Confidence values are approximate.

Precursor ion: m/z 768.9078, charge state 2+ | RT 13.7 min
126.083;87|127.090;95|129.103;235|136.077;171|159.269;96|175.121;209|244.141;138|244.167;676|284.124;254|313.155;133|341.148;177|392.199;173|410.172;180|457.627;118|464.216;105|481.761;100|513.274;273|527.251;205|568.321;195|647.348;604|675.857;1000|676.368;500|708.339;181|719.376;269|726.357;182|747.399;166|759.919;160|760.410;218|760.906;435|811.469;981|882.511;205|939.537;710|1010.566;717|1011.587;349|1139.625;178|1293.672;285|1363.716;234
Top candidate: VSGPGEAGAPAAKAEPK
Confidence: almost certain
Calculated monoisotopic mass: 1535.7944 Da
Error: +4.3 ppm
Backbone bonds with an ion: 9 of 16
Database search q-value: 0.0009
Precursor neutral mass: 1535.801 Da
Termini: one end was not made by the enzyme
Identified fragments:
| m/z | ion |
|---|---|
| 129.103 | y1-H2O |
| 244.167 | y2 |
| 284.124 | internal PGE |
| 341.148 | internal GPGE |
| 527.251 | b6 |
| 647.348 | y14 2+ |
| 675.857 | y15 2+ |
| 708.339 | b9-H2O |
| 719.376 | y16 2+ |
| 726.357 | b9 |
| 759.919 | precursor-H2O 2+ |
| 760.410 | precursor-NH3 2+ |
| 811.469 | y8 |
| 882.511 | y9 |
| 939.537 | y10 |
| 1010.566 | y11 |
| 1139.625 | y12 |
| 1293.672 | y14 |

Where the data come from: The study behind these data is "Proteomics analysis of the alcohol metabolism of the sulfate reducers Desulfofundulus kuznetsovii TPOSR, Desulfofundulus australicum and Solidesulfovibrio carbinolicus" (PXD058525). Conditions of this sample: material: cells; genotype: wild type; treatment: electron donor: ethanol; dose: 20 mM; medium: sulfate basal medium with cobalt and vitamin B12; time: mid-exponential phase. The proteins were cleaved with trypsin. MS2 spectra: HCD, acquired on Orbitrap Exploris 480.